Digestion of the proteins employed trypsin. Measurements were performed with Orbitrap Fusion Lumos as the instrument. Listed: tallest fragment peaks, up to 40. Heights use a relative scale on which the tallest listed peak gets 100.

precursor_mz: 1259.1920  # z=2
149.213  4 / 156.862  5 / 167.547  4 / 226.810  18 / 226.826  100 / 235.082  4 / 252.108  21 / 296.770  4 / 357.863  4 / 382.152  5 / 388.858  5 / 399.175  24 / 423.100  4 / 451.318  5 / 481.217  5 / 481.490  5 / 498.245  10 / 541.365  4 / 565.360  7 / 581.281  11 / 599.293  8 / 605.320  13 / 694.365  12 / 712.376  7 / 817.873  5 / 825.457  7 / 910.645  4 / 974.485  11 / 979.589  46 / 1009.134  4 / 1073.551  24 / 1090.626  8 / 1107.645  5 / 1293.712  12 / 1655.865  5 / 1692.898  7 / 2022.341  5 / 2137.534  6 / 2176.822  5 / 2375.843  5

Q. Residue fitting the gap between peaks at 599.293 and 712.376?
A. Spacing 113.083 -> leucine or isoleucine (L/I), residue mass 113.084.

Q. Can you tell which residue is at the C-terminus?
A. It is lysine (K).

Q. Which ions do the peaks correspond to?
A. y1 +K[TMTpro] = 451.318, y2 +N = 565.360, y6 = 979.589, y7 +Q = 1107.645, y9 +GE = 1293.712, b2 +NH = 252.108, b3 +F = 399.175, b4 +V = 498.245, b5 +T = 599.293, b6 +I = 712.376, b7 +L = 825.457, y7-NH3 = 1090.626, b2-NH3 = 235.082, b3-NH3 = 382.152, b4-NH3 = 481.217, b5-H2O = 581.281, b6-H2O = 694.365

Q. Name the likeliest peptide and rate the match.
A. NHFVTILGTIQGEQPGFINK[TMTpro]
Confidence: very strong

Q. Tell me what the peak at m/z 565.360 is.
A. Peak at m/z 565.360, assigned y2: the last 2 residues (NK), charge 1+.

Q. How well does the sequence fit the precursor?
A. The error is -0.7 ppm, given a calculated m/z of 1259.1929.

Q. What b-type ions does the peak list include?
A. b2, b3, b4, b5, b6 and b7.